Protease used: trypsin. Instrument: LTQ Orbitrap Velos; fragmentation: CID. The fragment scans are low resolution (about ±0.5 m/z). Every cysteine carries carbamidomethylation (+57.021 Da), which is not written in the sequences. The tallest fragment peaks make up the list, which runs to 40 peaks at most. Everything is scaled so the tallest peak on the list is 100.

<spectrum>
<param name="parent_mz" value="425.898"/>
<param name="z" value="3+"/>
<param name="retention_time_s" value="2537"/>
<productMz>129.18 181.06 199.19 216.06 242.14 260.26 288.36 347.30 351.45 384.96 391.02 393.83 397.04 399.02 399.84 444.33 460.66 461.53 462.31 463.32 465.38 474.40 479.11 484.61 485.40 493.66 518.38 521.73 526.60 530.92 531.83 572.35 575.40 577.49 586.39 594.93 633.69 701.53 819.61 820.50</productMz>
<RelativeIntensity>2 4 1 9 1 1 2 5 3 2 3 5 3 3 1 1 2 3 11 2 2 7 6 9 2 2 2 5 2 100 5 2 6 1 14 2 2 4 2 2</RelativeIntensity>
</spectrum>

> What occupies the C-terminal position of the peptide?
The residue is lysine (K).

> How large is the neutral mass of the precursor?
1274.672 Da, calculated as (m/z − 1.00728) × 3.

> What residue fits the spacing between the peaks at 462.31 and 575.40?
Peak-to-peak difference 113.09; matches leucine or isoleucine (L/I), residue mass 113.08.

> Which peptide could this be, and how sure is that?
SQLKDELDSLK
Probability correct: 0.99

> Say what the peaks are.
216.06 [b2] | 347.30 [y3] | 351.45 [b6(2+)] | 462.31 [y4] | 463.32 [y4 M+1] | 474.40 [y8(2+)] | 530.92 [y9(2+)] | 572.35 [b5] | 575.40 [y5] | 701.53 [b6] | 819.61 [y7]